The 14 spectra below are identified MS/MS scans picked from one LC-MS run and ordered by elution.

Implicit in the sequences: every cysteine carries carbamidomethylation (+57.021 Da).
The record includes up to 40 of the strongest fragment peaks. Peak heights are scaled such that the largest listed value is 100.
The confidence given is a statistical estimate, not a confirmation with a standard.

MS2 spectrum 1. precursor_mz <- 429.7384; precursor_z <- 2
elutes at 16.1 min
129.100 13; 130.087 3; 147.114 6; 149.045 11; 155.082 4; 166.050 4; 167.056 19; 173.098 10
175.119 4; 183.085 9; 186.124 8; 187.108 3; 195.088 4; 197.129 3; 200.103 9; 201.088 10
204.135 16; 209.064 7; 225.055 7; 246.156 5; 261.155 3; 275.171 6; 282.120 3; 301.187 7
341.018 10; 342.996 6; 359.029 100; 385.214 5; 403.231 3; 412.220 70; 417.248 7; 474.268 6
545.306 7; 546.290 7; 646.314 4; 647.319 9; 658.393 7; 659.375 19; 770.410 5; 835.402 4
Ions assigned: 201.088 b_2; 545.306 y_6; 658.393 y_7; 147.114 y_1; 474.268 y_5; 770.410 y_8-NH3; 385.214 b_4; 403.231 y_4; 130.087 y_1-NH3; 261.155 y_2
Hits:
- AELAAAANK: 0.90
PTMs: none
Intensity explained: 13%
From protein: Oxidoreductase, short-chain dehydrogenase/reductase family (BruAb2_0486, Q578M6)
Likely interfering peptide: AQLEAAGAK, charge 2, m/z 429.74; its peaks: 200.103 b_2; 275.171 y_3; 417.248 y_5; 546.290 y_6; 659.375 y_7

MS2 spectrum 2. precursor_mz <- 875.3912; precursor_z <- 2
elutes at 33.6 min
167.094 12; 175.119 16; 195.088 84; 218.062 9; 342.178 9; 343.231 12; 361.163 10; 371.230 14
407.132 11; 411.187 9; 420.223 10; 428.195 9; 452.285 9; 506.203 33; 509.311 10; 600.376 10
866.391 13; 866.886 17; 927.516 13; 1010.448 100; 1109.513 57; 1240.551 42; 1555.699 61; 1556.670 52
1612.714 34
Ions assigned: 1010.448 y_9; 195.088 b_2; 1555.699 y_14; 1109.513 y_10; 1240.551 y_11; 1612.714 y_15; 866.886 parent-NH3^2+; 175.119 y_1; 866.391 parent-H2O^2+; 167.094 a_2; 361.163 b_4-H2O
Hits:
- HGPSMMVGGTEQAYER: 0.90
PTMs: none
Intensity explained: 68%
From protein: 6-phosphogluconate dehydrogenase, decarboxylating (gnd, Q579X5)

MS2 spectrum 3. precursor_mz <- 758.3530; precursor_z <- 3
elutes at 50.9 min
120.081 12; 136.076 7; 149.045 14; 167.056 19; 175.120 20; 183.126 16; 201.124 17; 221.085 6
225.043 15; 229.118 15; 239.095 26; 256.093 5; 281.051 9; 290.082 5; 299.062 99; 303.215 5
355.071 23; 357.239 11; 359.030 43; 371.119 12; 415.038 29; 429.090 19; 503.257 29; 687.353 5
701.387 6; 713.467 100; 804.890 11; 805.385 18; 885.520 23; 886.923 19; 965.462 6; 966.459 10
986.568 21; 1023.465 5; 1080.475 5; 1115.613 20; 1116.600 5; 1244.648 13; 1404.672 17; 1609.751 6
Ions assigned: 713.467 y_6; 885.520 y_8; 986.568 y_9; 1115.613 y_10; 175.120 y_1; 805.385 y_14^2+ isotope; 1404.672 y_12; 201.124 a_2; 229.118 b_2; 1244.648 y_11; 120.081 immonium F; 357.239 y_6^2+; 804.890 y_14^2+; 136.076 immonium Y; 965.462 y_17^2+; 290.082 CE internal; 1080.475 y_19^2+; 303.215 y_2
Hits:
- LDDGTYGFCEETGDPISLKR: 0.99
PTMs: only the fixed ones
Intensity explained: 44%
From protein: RNA polymerase-binding transcription factor DksA (dksA, Q57D94)

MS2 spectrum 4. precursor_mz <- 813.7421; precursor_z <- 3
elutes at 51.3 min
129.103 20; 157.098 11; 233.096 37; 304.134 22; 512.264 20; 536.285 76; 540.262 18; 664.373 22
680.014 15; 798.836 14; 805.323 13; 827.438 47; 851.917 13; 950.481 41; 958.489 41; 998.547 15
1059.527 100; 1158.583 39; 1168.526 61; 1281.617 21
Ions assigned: 1059.527 y_8; 536.285 y_4; 1168.526 b_11; 827.438 y_6; 958.489 y_7; 950.481 y_16^2+; 1158.583 y_9; 233.096 b_2; 304.134 b_3; 664.373 y_5; 1281.617 b_12; 512.264 a_5; 540.262 b_5
Hits:
- TMAVHPTATEELVTMYKPTYR: 0.99
PTMs: none
Intensity explained: 84%
From protein: Glutathione reductase (gor, Q57DB7)

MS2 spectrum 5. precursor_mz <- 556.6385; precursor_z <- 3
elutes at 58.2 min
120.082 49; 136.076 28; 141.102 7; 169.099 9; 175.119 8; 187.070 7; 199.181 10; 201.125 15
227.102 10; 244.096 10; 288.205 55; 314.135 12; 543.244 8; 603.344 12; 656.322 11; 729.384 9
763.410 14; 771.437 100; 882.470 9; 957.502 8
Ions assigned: 771.437 y_7; 288.205 y_2; 201.125 SL internal; 603.344 y_5; 656.322 b_6; 199.181 a_2; 169.099 PA internal; 882.470 y_8-NH3; 175.119 y_1; 141.102 PA-CO internal; 187.070 DA internal
Hits:
- LLDADQIQPASLDLR: 0.90
PTMs: none
Intensity explained: 62%
From protein: Uncharacterized protein (BruAb1_0332, Q57F52)

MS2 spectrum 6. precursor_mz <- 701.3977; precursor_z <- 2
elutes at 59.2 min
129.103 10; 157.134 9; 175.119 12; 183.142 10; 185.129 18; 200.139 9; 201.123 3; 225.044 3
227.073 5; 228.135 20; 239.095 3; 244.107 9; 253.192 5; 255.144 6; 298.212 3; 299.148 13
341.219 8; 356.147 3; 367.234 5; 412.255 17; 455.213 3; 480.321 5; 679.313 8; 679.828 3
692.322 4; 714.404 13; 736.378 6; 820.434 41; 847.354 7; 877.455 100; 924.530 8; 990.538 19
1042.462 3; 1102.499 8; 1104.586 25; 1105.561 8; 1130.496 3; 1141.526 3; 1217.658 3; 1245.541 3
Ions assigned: 877.455 y_9; 820.434 y_8; 1104.586 y_11; 228.135 IN internal; 990.538 y_10; 185.129 b_2; 412.255 b_4; 175.119 y_1; 200.139 IN-CO internal; 157.134 a_2; 341.219 INI internal; 298.212 b_3; 1217.658 y_12
Hits:
- IAINIGPGSFTGVR: 0.90
PTMs: none
Intensity explained: 64%
From protein: Protease, hypothetical (BruAb1_2124, Q57AB4)

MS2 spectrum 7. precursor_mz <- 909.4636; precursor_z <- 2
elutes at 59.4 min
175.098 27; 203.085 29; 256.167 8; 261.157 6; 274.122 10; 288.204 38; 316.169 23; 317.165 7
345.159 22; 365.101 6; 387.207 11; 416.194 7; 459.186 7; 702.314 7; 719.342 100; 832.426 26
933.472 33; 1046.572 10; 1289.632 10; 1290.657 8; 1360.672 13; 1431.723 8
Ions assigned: 719.342 y_6; 933.472 y_8; 203.085 b_2; 832.426 y_7; 316.169 b_3; 1360.672 y_12; 387.207 b_4; 1289.632 y_11; 1046.572 y_9; 1431.723 y_13; 256.167 AIA internal; 702.314 y_6-NH3; 261.157 y_2
Hits:
- MAIAAADQLTLPTMENK: 0.99
PTMs: none
Intensity explained: 68%
From protein: PhoH-like protein (BruAb1_2128, Q57AB0)

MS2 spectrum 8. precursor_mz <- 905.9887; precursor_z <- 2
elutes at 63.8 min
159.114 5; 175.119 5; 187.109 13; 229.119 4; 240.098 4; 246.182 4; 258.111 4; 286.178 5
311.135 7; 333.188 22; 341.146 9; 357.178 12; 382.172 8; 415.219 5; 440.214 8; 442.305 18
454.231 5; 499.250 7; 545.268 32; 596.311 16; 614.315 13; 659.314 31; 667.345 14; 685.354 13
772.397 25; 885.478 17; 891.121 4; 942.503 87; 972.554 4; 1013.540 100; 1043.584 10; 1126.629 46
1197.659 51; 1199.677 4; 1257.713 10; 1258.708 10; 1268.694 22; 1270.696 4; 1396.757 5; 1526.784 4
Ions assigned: 1013.540 y_10; 942.503 y_9; 1197.659 y_12; 1126.629 y_11; 545.268 y_5; 659.314 y_6; 772.397 y_7; 333.188 y_3; 1268.694 y_13; 885.478 y_8; 596.311 b_6-H2O; 667.345 b_7-H2O; 187.109 b_2; 685.354 b_7; 614.315 b_6; 357.178 VEQ internal; 440.214 LNPD internal; 415.219 b_4; 286.178 b_3; 175.119 y_1; 1396.757 y_14; 159.114 a_2; 229.119 VE internal; 240.098 EQ-H2O internal; 258.111 EQ internal
Hits:
- SVVEQAAIAGLLNPDASR: 0.99
PTMs: none
Intensity explained: 84%
From protein: DNA gyrase subunit B (gyrB, Q57FP6)

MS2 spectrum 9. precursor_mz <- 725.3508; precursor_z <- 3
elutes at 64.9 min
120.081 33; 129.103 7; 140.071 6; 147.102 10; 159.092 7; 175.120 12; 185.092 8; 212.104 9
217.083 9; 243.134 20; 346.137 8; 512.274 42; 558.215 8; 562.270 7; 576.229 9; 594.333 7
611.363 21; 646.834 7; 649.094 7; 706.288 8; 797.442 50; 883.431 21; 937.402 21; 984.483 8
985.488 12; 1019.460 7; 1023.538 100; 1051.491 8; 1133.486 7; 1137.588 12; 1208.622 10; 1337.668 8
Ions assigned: 1023.538 y_8; 797.442 y_6; 512.274 y_8^2+; 120.081 immonium F; 611.363 y_5; 243.134 LE internal; 175.120 y_1; 1137.588 y_9; 1208.622 y_10; 212.104 b_2-H2O; 217.083 DT internal; 576.229 b_5-NH3; 1337.668 y_11; 706.288 b_6-H2O; 1133.486 b_10-H2O; 594.333 y_5-NH3; 1019.460 b_9-H2O; 159.092 immonium W
Hits:
- QTFDTMLEANPEWSHVLR: 0.90
PTMs: none
Intensity explained: 73%
From protein: Serine acetyltransferase (cysE, Q57CN1)

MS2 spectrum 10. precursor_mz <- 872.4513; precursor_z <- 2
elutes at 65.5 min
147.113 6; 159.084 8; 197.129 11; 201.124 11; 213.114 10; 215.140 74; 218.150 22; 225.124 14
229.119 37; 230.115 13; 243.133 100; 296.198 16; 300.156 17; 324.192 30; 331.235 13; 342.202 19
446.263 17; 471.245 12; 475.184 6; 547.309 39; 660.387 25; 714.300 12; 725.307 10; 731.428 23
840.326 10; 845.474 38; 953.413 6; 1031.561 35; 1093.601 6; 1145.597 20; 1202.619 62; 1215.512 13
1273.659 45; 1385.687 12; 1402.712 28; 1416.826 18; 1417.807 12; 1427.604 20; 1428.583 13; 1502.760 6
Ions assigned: 243.133 b_2; 215.140 a_2; 1202.619 y_11; 1273.659 y_12; 547.309 y_5; 845.474 y_8; 229.119 VE internal; 1031.561 y_9; 324.192 b_3-H2O; 660.387 y_6; 731.428 y_7; 218.150 y_2; 1145.597 y_10; 342.202 b_3; 446.263 y_4; 300.156 VEA internal; 225.124 b_2-H2O; 331.235 y_3; 471.245 b_4; 201.124 y_2-NH3; 147.113 y_1
Hits:
- ELVEAGNWNAITDLAK: 0.99
PTMs: none
Intensity explained: 74%
From protein: 2-dehydro-3-deoxy-phosphogluconate aldolase (BruAb2_0084, Q579Z9)

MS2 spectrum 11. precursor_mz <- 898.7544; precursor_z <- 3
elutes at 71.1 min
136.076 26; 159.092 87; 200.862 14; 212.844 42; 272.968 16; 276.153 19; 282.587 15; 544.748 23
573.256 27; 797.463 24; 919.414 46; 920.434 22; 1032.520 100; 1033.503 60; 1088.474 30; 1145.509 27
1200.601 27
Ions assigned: 1032.520 b_8; 159.092 immonium W; 919.414 b_7; 1088.474 y_9; 1200.601 b_10; 573.256 y_10^2+; 1145.509 y_10; 136.076 immonium Y; 544.748 y_9^2+; 276.153 y_2
Hits:
- (pyro)-QLWWGHQIPAWYGPDGHCFVEK: 0.90
PTMs: cyclisation to pyroglutamate on the N-terminus
Intensity explained: 68%
From protein: Valine--tRNA ligase (valS, Q57DG5)

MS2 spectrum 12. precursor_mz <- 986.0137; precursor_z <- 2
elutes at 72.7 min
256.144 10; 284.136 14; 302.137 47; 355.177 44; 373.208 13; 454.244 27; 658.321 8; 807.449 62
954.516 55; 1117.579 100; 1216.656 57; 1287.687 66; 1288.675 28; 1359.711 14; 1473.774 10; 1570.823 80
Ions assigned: 1117.579 y_10; 1570.823 y_14; 1287.687 y_12; 807.449 y_8; 1216.656 y_11; 954.516 y_9; 302.137 b_3; 355.177 PWA internal; 454.244 VPWA internal; 1473.774 y_13
Hits:
- VSDVPWAVYFPNGGPLPR: 0.90
PTMs: none
Intensity explained: 86%
From protein: Phosphatidylglycerol--prolipoprotein diacylglyceryl transferase (lgt, Q57BY9)

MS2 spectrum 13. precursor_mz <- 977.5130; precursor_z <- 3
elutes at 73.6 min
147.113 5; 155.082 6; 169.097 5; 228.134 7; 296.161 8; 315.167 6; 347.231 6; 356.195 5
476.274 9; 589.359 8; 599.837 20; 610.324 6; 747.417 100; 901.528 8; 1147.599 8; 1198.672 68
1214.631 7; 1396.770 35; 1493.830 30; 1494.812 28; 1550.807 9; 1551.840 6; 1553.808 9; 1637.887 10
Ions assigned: 747.417 y_14^2+; 1198.672 y_11; 1396.770 y_13; 1493.830 y_14; 599.837 y_11^2+; 1637.887 y_16; 476.274 y_4; 901.528 y_8; 296.161 PPT internal; 589.359 y_5; 228.134 b_2; 347.231 y_3; 155.082 GP internal; 610.324 PAEQAI internal; 315.167 b_3; 147.113 y_1; 169.097 PA internal
Hits:
- INSYFAGNELALSGPPTPAEQAILETVK: 0.90
PTMs: none
Intensity explained: 82%
From protein: ABC transporter, periplasmic substrate-binding protein, hypothetical (BruAb1_0010, Q57G01)

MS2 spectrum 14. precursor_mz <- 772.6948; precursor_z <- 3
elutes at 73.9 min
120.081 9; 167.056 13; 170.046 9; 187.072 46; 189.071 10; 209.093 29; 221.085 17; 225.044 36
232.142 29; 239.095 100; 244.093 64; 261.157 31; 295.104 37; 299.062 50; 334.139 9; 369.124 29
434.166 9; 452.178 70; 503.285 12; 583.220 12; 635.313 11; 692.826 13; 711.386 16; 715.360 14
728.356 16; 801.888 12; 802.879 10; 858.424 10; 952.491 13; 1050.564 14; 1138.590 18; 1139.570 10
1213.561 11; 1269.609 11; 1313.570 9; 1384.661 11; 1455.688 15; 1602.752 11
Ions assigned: 452.178 b_5-H2O; 244.093 GEG internal; 261.157 y_2; 209.093 b_2-H2O; 1138.590 y_10; 728.356 y_13^2+; 711.386 y_6; 1455.688 y_13; 692.826 y_12^2+; 503.285 y_4; 583.220 b_6-H2O; 801.888 y_14^2+; 635.313 y_11^2+; 1384.661 y_12; 1602.752 y_14; 1269.609 y_11; 858.424 y_15^2+; 120.081 immonium F; 334.139 FAD internal
Hits:
- EPGEGMIFADMGELQHALENK: 0.90
PTMs: none
Intensity explained: 45%
From protein: DNA-directed RNA polymerase subunit beta' (rpoC, Q57CP9)

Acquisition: This sample is of Brucella abortus origin. Cells were washed, sonicated in lysis buffer, then proteins were reduced, alkylated and trypsin-digested in solution. Nano-LC C18, 195 min gradient, Q Exactive HF, data-dependent top-15 HCD, label-free quantification with Proteome Discoverer/SEQUEST. Recorded for this sample: strain: 104-M; material: cells. For digestion, trypsin was used.